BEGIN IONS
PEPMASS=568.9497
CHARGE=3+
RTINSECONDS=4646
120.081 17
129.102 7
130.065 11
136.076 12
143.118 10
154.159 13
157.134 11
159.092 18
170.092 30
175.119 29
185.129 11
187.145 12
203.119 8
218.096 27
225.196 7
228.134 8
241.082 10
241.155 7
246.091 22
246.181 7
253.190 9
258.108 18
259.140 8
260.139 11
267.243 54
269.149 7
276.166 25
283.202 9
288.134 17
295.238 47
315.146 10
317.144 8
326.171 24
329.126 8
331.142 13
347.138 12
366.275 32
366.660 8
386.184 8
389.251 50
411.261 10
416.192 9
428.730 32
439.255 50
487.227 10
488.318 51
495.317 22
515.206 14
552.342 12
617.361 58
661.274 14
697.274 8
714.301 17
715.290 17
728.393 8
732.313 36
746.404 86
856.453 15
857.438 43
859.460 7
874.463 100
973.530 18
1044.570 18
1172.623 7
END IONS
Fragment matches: 159.092 (W immonium) | 175.119 (y1) | 218.096 (a2) | 228.134 (internal VQ) | 246.091 (b2) | 258.108 (internal QE) | 259.140 (y2-NH3) | 260.139 (internal TW-CO) | 276.166 (y2) | 288.134 (internal TW) | 315.146 (internal WQ) | 329.126 (b3-H2O) | 347.138 (b3) | 386.184 (internal WQA) | 389.251 (y3) | 416.192 (internal TWQ) | 428.730 (y7-H2O^2) | 487.227 (internal TWQA) | 488.318 (y4) | 515.206 (b4-H2O) | 617.361 (y5) | 661.274 (b5) | 714.301 (b6-H2O) | 715.290 (b6-NH3) | 728.393 (y6-H2O) | 732.313 (b6) | 746.404 (y6) | 856.453 (y7-H2O) | 857.438 (y7-NH3) | 874.463 (y7) | 973.530 (y8) | 1044.570 (y9) | 1172.623 (y10)
ID: NMTWQAVQEEVLTR (99%)
Mods: none; Monoisotopic mass: 1703.8301 Da; Backbone bonds with an ion: 12 of 13; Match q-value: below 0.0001; Source protein: Transcriptional regulator, GntR family (Pden_2105, A1B3V3); Species: Paracoccus denitrificans; Observed mass: 1703.827 Da; Order not shown by the fragments: N1-M2

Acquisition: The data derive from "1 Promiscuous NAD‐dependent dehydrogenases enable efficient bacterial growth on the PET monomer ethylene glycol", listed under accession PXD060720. The biological source of the sample is Paracoccus denitrificans SD1. The sample: material: cells. The digest was prepared with trypsin. Precursors were fragmented using HCD; instrument: Orbitrap Exploris 480.